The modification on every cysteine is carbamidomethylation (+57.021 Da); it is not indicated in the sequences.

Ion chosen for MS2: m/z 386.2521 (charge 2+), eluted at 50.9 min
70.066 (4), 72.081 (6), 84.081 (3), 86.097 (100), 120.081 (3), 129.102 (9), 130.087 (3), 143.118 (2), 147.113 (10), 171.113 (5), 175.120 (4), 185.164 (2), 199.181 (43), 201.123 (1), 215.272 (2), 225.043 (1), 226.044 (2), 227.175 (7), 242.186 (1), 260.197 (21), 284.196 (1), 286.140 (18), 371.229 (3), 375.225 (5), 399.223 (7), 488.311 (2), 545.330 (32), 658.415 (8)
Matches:
* LLGLDLK [near certain, 99%]
Mods: none; Formula: C36H66N8O10; Calculated mass: 770.4902 Da; Error: -0.7 ppm; Bonds covered: 6 of 6; Taxon: Frankia alni; Observed mass: 770.490 Da
Labelled peaks: y1 147.11; y2 260.20; y3 375.23; y4 488.31; y5 545.33; y6 658.42; b2 227.18; b3 284.20; y1-H2O 129.10; y1-NH3 130.09; y2-H2O 242.19; a2 199.18; LG-CO internal 143.12; LG internal 171.11; GLD internal 286.14; LGLD internal 399.22; immonium K-NH3 84.08; immonium L/I 86.10

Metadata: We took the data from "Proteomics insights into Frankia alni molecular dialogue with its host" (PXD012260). This sample is of Frankia alni ACN14a origin. The sample: strain: ACN14a. The proteins underwent trypsin digestion. The peptides were measured on Q Exactive.